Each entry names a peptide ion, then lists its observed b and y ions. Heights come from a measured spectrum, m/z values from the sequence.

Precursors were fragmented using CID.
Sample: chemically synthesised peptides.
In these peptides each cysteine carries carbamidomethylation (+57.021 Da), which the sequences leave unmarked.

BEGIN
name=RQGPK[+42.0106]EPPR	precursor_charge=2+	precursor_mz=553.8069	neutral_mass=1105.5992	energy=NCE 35
#m/z | интенсивность | отнесение
738.389 | 100 | b6+
369.224 | 71 | y3+
369.698 | 12 | b6++
950.505 | 10 | y8+
175.119 | 7 | y1+
822.447 | 7 | y7+
609.347 | 6 | b5+
932.495 | 4 | b8+
285.167 | 2 | b2+
466.751 | 2 | b8++
498.267 | 2 | y4+
765.425 | 2 | y6+
835.442 | 2 | b7+
272.172 | 1 | y2+
418.225 | 1 | b7++
END

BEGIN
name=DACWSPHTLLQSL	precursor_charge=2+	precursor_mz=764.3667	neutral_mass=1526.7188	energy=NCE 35
#m/z | интенсивность | отнесение
655.303 | 100 | b11++
1181.541 | 84 | b10+
698.819 | 81 | b12++
995.552 | 69 | y9+
908.520 | 51 | y8+
1309.599 | 45 | b11+
347.102 | 40 | b3+
620.213 | 29 | b5+
1068.457 | 28 | b9+
671.335 | 26 | y11++
533.181 | 16 | b4+
591.319 | 11 | y10++
811.467 | 8 | y7+
706.853 | 7 | y12++
460.277 | 6 | y4+
534.732 | 6 | b9++
219.134 | 4 | y2+
674.408 | 4 | y6+
854.325 | 4 | b7+
955.373 | 4 | b8+
573.361 | 3 | y5+
498.280 | 2 | y9++
717.266 | 2 | b6+
END

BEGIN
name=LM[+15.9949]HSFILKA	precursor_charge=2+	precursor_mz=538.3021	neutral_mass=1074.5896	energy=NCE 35
#m/z | интенсивность | отнесение
858.454 | 100 | b7+
815.477 | 86 | y7+
408.242 | 44 | y7++
493.778 | 41 | b8++
745.370 | 38 | b6+
481.760 | 21 | y8++
678.419 | 21 | y6+
218.150 | 19 | y2+
261.127 | 14 | b2+
331.234 | 14 | y3+
485.218 | 14 | b4+
591.386 | 10 | y5+
398.186 | 8 | b3+
444.318 | 8 | y4+
632.286 | 6 | b5+
429.731 | 3 | b7++
316.647 | 2 | b5++
373.189 | 2 | b6++
END

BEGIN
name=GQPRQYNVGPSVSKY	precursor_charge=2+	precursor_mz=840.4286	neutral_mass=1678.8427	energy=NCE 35
#m/z | интенсивность | отнесение
747.889 | 100 | y13++
943.474 | 100 | b8+
737.383 | 73 | y7+
1283.649 | 71 | b12+
730.363 | 67 | b6+
1000.496 | 65 | b9+
680.361 | 27 | y6+
397.208 | 23 | y3+
1370.681 | 23 | b13+
749.892 | 19 | b14++
950.494 | 19 | y9+
811.918 | 15 | y14++
685.844 | 12 | b13++
310.176 | 10 | y2+
583.309 | 10 | y5+
439.241 | 8 | b4+
642.328 | 8 | b12++
844.406 | 8 | b7+
1113.557 | 8 | y10+
1184.581 | 8 | b11+
1494.770 | 8 | y13+
567.300 | 6 | b5+
592.794 | 6 | b11++
621.312 | 4 | y11++
1097.549 | 4 | b10+
472.241 | 2 | b8++
549.278 | 2 | b10++
1397.717 | 2 | y12+
END

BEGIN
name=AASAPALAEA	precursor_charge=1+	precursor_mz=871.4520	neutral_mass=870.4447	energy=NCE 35
#m/z | интенсивность | отнесение
571.309 | 100 | y6+
782.404 | 61 | b9+
653.362 | 35 | b8+
582.325 | 27 | b7+
642.346 | 16 | y7+
729.378 | 12 | y8+
469.241 | 3 | b6+
800.415 | 3 | y9+
END

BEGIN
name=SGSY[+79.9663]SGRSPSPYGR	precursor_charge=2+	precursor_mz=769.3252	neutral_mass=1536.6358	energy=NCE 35
#m/z | интенсивность | отнесение
676.341 | 100 | y6+
492.257 | 68 | y4+
532.268 | 42 | y10++
763.373 | 41 | y7+
1046.394 | 26 | b10+
488.752 | 24 | y9++
862.309 | 24 | b8+
697.298 | 20 | y12++
959.362 | 20 | b9+
579.289 | 18 | y5+
1306.558 | 16 | y11+
1363.531 | 15 | b13+
653.759 | 14 | b12++
725.809 | 13 | y13++
475.122 | 10 | b4+
523.701 | 8 | b10++
775.277 | 8 | b7+
460.241 | 7 | y8++
232.140 | 6 | y2+
480.185 | 5 | b9++
976.496 | 5 | y9+
395.204 | 4 | y3+
562.154 | 3 | b5+
572.227 | 3 | b11++
682.269 | 3 | b13++
619.176 | 2 | b6+
1143.447 | 2 | b11+
388.142 | 1 | b7++
919.474 | 1 | y8+
1063.528 | 1 | y10+
END

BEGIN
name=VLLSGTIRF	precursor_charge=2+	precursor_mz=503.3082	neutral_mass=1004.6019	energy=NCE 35
#m/z | интенсивность | отнесение
793.457 | 100 | y7+
680.373 | 61 | y6+
593.341 | 55 | y5+
213.160 | 54 | b2+
397.232 | 35 | y7++
413.276 | 27 | b4+
420.769 | 19 | b8++
326.244 | 16 | b3+
453.774 | 8 | y8++
470.297 | 8 | b5+
166.086 | 7 | y1+
322.187 | 7 | y2+
435.271 | 4 | y3+
571.345 | 4 | b6+
840.530 | 4 | b8+
906.541 | 4 | y8+
536.319 | 3 | y4+
END

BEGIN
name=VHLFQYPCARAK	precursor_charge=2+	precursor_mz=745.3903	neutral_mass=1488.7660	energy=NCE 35
#m/z | интенсивность | отнесение
702.372 | 100 | y6+
1140.562 | 69 | y9+
865.435 | 63 | y7+
350.219 | 50 | b3+
695.856 | 50 | y11++
627.327 | 48 | y10++
1253.646 | 48 | y10+
788.409 | 44 | b6+
993.493 | 39 | y8+
625.346 | 30 | b5+
672.338 | 28 | b11++
497.287 | 24 | b4+
237.135 | 22 | b2+
433.221 | 22 | y7++
636.819 | 13 | b10++
1045.492 | 9 | b8+
374.251 | 7 | y3+
605.319 | 7 | y5+
1116.530 | 7 | b9+
443.235 | 6 | b7++
445.288 | 6 | y4+
570.785 | 6 | y9++
1343.668 | 6 | b11+
523.250 | 4 | b8++
558.768 | 4 | b9++
885.462 | 4 | b7+
1272.631 | 2 | b10+
END

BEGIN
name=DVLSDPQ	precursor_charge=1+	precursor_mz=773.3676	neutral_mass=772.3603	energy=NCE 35
#m/z | интенсивность | отнесение
244.129 | 100 | y2+
446.188 | 20 | y4+
530.246 | 20 | b5+
559.272 | 18 | y5+
359.156 | 13 | y3+
627.298 | 8 | b6+
328.187 | 6 | b3+
658.341 | 3 | y6+
END

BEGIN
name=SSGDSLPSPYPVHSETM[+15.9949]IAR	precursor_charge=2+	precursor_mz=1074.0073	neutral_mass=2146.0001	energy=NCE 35
#m/z | интенсивность | отнесение
800.893 | 100 | y14++
1156.578 | 77 | y10+
900.951 | 67 | y16++
1600.779 | 67 | y14+
1416.694 | 43 | y12+
960.457 | 30 | y8+
823.398 | 23 | y7+
1324.617 | 20 | b13+
547.236 | 17 | b6+
986.951 | 17 | b19++
991.437 | 17 | b10+
578.793 | 10 | y10++
607.323 | 10 | y5+
708.851 | 10 | y12++
857.435 | 10 | y15++
1030.491 | 10 | y19++
1503.726 | 10 | y13+
736.366 | 7 | y6+
1059.525 | 7 | y9+
1187.558 | 7 | b12+
1411.649 | 7 | b14+
1540.691 | 7 | b15+
731.321 | 3 | b8+
END

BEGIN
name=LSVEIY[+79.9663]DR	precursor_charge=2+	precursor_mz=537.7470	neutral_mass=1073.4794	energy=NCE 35
#m/z | интенсивность | отнесение
437.689 | 100 | y6++
646.260 | 86 | y4+
874.371 | 43 | y6+
429.234 | 38 | b4+
775.302 | 32 | y5+
533.176 | 24 | y3+
201.123 | 18 | b2+
961.403 | 14 | y7+
481.205 | 11 | y7++
175.119 | 9 | y1+
290.146 | 7 | y2+
300.192 | 5 | b3+
388.155 | 4 | y5++
900.375 | 4 | b7+
785.348 | 3 | b6+
END

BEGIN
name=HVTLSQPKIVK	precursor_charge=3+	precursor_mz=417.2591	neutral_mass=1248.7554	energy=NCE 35
#m/z | интенсивность | отнесение
507.321 | 100 | y9++
584.413 | 77 | y5+
237.135 | 56 | b2+
538.298 | 42 | b5+
556.856 | 42 | y10++
552.332 | 32 | b10++
502.798 | 27 | b9++
451.266 | 26 | b4+
666.357 | 23 | b6+
292.710 | 20 | y5++
400.255 | 17 | y7++
147.113 | 14 | y1+
799.504 | 13 | y7+
456.797 | 12 | y8++
338.182 | 11 | b3+
269.653 | 10 | b5++
487.360 | 10 | y4+
226.137 | 9 | b4++
359.265 | 8 | y3+
246.181 | 7 | y2+
446.256 | 2 | b8++
712.472 | 2 | y6+
891.505 | 2 | b8+
169.595 | 1 | b3++
912.588 | 1 | y8+
END

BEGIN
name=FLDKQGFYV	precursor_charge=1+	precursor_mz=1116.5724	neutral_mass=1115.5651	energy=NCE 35
#m/z | интенсивность | отнесение
999.493 | 100 | b8+
836.430 | 74 | b7+
632.340 | 34 | b5+
741.393 | 17 | y6+
856.420 | 15 | y7+
689.362 | 12 | b6+
504.282 | 8 | b4+
613.298 | 5 | y5+
376.187 | 3 | b3+
969.504 | 1 | y8+
END